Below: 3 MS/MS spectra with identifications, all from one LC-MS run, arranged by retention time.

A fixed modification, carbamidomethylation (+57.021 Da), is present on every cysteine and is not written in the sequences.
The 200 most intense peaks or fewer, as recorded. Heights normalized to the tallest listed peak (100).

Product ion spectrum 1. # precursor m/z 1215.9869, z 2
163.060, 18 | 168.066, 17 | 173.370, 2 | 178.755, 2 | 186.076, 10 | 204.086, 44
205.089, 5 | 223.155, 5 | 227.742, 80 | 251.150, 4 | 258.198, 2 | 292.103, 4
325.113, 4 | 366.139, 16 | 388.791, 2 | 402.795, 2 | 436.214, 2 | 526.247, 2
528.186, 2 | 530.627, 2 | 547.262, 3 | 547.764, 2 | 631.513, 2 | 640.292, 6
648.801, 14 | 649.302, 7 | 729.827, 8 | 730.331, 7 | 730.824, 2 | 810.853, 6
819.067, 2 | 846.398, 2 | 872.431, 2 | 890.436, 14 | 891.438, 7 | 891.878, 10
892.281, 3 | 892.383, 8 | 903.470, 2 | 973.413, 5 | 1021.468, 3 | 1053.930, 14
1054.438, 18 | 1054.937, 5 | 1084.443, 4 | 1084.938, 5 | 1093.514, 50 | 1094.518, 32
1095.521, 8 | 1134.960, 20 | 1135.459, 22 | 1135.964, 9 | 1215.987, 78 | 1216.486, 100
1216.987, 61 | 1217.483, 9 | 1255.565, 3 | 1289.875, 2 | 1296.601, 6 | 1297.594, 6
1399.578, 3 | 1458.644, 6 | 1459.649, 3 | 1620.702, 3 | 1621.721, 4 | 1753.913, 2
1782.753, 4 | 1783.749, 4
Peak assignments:
526.247,y4
640.292,y5
251.150,b2
223.155,a2
168.066,HexNAc-2H2O
186.076,HexNAc-H2O
204.086,HexNAc
366.139,HexHexNAc
528.186,Hex2HexNAc
547.262,Y1(2+)
648.801,Y2(2+)
729.827,Y3(2+)
810.853,Y4(2+)
890.436,Y0
891.878,Y5(2+)
1093.514,Y1
1296.601,Y2
1458.644,Y3
1620.702,Y4
1782.753,Y5
1215.987,parent(2+)
205.089,HexNAc iso1
547.764,Y1(2+) iso1
649.302,Y2(2+) iso1
730.331,Y3(2+) iso1
891.438,Y0 iso1
892.383,Y5(2+) iso1
1094.518,Y1 iso1
1095.521,Y1 iso2
1216.486,parent(2+) iso1
1216.987,parent(2+) iso2
1217.483,parent(2+) iso3
1297.594,Y2 iso1
1459.649,Y3 iso1
1783.749,Y5 iso1
Best hit: HIN[Glycan:HexNAc2Hex7]ESYK
Confidence: 90%
Order taken from the database: H1-I2, E4-K7

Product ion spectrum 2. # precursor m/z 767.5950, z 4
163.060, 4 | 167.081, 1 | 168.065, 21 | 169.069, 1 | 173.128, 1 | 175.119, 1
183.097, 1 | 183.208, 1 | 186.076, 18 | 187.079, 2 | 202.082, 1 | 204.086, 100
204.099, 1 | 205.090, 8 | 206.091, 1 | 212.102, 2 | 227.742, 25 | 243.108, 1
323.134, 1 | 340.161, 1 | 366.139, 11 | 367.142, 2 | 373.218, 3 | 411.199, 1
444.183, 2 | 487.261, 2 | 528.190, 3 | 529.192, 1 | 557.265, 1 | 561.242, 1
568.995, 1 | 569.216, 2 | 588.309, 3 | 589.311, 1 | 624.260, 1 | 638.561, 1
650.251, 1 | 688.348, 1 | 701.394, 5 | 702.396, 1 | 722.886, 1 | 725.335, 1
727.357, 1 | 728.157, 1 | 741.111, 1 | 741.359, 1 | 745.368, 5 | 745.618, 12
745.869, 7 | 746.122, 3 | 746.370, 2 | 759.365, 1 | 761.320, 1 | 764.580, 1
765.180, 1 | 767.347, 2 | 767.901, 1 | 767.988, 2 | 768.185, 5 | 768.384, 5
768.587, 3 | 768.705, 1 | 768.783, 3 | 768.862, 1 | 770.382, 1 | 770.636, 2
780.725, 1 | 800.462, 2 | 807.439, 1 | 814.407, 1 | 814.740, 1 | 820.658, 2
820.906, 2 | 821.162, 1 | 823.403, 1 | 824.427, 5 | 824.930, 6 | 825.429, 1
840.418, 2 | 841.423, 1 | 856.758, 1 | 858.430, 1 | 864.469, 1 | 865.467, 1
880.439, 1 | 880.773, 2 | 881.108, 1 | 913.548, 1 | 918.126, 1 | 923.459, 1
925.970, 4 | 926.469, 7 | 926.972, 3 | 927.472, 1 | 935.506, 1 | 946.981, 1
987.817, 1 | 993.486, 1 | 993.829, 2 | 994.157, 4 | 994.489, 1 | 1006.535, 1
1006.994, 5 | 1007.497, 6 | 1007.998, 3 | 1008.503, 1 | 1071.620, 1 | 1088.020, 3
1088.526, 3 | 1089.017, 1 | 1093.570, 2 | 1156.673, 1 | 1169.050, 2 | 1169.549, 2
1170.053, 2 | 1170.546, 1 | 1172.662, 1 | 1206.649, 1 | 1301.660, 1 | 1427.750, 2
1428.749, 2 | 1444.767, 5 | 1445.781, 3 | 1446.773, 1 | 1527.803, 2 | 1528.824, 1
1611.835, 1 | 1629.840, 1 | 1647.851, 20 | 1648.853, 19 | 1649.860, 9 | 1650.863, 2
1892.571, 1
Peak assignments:
175.119,y1
373.218,y3
487.261,y4
588.309,y5
701.394,y6
800.462,y7
913.548,y8
1071.620,y10
168.065,HexNAc-2H2O
186.076,HexNAc-H2O
204.086,HexNAc
366.139,HexHexNAc
528.190,Hex2HexNAc
824.427,Y1(2+)
925.970,Y2(2+)
1006.994,Y3(2+)
1088.020,Y4(2+)
1169.050,Y5(2+)
1444.767,Y0
1647.851,Y1
202.082,internal-NS
212.102,internal-NP
169.069,HexNAc-2H2O iso1
187.079,HexNAc-H2O iso1
205.090,HexNAc iso1
206.091,HexNAc iso2
367.142,HexHexNAc iso1
529.192,Hex2HexNAc iso1
589.311,y5 iso1
702.396,y6 iso1
824.930,Y1(2+) iso1
825.429,Y1(2+) iso2
926.469,Y2(2+) iso1
926.972,Y2(2+) iso2
927.472,Y2(2+) iso3
1007.497,Y3(2+) iso1
1007.998,Y3(2+) iso2
1008.503,Y3(2+) iso3
1088.526,Y4(2+) iso1
1169.549,Y5(2+) iso1
1170.053,Y5(2+) iso2
1170.546,Y5(2+) iso3
1445.781,Y0 iso1
1446.773,Y0 iso2
1648.853,Y1 iso1
1649.860,Y1 iso2
1650.863,Y1 iso3
Best hit: AN[Glycan:HexNAc4Hex5]STGTLVITNPTR
Confidence: 90%
Order taken from the database: A1-T4, G5-T6, P12-T13

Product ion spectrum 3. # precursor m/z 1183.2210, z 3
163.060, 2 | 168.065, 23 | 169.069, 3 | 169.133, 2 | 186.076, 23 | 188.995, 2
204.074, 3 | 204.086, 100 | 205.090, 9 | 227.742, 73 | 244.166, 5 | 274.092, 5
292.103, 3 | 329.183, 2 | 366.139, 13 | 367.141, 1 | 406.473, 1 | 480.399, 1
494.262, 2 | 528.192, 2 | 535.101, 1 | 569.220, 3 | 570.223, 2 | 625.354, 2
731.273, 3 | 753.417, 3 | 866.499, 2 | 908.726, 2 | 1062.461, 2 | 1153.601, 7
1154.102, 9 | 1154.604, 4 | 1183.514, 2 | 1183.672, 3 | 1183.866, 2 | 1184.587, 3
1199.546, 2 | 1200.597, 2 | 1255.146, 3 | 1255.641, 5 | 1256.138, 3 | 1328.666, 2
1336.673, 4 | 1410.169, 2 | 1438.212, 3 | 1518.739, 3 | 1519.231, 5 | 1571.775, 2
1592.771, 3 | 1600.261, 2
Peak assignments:
244.166,y2
494.262,y4
625.354,b6
753.417,b7
866.499,b8
168.065,HexNAc-2H2O
186.076,HexNAc-H2O
204.086,HexNAc
366.139,HexHexNAc
528.192,Hex2HexNAc
1153.601,Y1(2+)
1255.146,Y2(2+)
329.183,internal-SLQ
169.069,HexNAc-2H2O iso1
205.090,HexNAc iso1
367.141,HexHexNAc iso1
1154.102,Y1(2+) iso1
1154.604,Y1(2+) iso2
1255.641,Y2(2+) iso1
1256.138,Y2(2+) iso2
Best hit: LDPVSLQILQTWNTSYPK carrying about 1445 Da of N-glycan of unsettled composition
Confidence: 90%

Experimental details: The proteins underwent trypsin digestion. Fragmented by HCD.